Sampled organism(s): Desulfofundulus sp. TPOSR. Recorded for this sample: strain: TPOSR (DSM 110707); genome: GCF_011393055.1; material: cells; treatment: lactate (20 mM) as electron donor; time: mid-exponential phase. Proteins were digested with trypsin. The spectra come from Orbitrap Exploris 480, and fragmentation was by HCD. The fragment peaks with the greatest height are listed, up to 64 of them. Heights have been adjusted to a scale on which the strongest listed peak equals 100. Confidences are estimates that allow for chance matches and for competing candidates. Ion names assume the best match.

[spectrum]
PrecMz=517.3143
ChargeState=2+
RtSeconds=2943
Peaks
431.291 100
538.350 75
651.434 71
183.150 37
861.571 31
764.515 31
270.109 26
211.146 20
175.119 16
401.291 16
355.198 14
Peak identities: 175.119: y1; 183.150: PL-CO internal; 211.146: PL internal; 270.109: b3; 401.291: y3; 431.291: y7^2+; 538.350: y4; 651.434: y5; 764.515: y6; 861.571: y7
Putative peptide: GDPLIHLLR - confident
Modifications: none
Molecular formula: C47H80N14O12
Monoisotopic mass: 1032.6080 Da
Precursor mass error: +5.8 ppm
Explained intensity: 97%
Bonds covered: 6 of 8
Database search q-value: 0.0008
Neutral mass: 1032.614 Da
Residues whose order the peaks leave open: G1-D2